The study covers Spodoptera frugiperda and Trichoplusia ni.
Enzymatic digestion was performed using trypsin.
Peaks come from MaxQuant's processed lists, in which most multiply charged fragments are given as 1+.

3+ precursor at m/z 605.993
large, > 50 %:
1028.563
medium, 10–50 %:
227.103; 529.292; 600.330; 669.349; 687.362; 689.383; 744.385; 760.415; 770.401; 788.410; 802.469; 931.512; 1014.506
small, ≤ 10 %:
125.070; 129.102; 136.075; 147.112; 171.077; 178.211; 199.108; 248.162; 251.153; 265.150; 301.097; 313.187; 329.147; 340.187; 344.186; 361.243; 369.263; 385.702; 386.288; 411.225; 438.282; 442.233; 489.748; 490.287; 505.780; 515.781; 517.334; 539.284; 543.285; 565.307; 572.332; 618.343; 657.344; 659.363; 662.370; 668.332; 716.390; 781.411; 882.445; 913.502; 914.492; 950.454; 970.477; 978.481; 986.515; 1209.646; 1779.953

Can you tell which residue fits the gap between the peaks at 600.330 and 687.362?
Spacing 87.032 -> serine (S), residue mass 87.032.

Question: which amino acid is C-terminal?
Lysine, i.e. K.

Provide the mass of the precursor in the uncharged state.
Neutral mass: 1814.957 Da; formula: (m/z − 1.00728) × 3.

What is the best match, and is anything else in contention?
RVLC(cam)ASTPELAQELTK
Certainty: 0.99

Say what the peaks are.
129.102: y1-H2O, 147.112: y1, 199.108: int. TP, 227.103: int. PE, 248.162: y2, 265.150: b4²⁺, 313.187: int. LAQ, 329.147: int. AQE, 340.187: int. PEL, 344.186: b6²⁺, 361.243: y3, 369.263: b3, 385.702: b7-H2O²⁺, 411.225: int. PELA, 442.233: int. ELAQ, 490.287: y4, 505.780: y9-H2O²⁺, 529.292: b4, 539.284: int. PELAQ, 565.307: y10²⁺, 572.332: a5, 600.330: b5, 618.343: y5, 659.363: a6, 669.349: b6-H2O, 687.362: b6, 689.383: y6, 760.415: a7, 770.401: b7-H2O, 788.410: b7, 802.469: y7, 913.502: y8-H2O, 914.492: y8-NH3, 931.512: y8, 986.515: a9, 1014.506: b9, 1028.563: y9

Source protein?
Inositol-1-monophosphatase (LOC113492218, A0A7E5VAT8, Trichoplusia ni), residues 247 to 262.

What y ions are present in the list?
y1, y2, y3, y4, y5, y6, y7, y8, y9 and y10.

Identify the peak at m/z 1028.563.
That's y9 at m/z 1028.563, in other words the last 9 residues (PELAQELTK), charge 1+.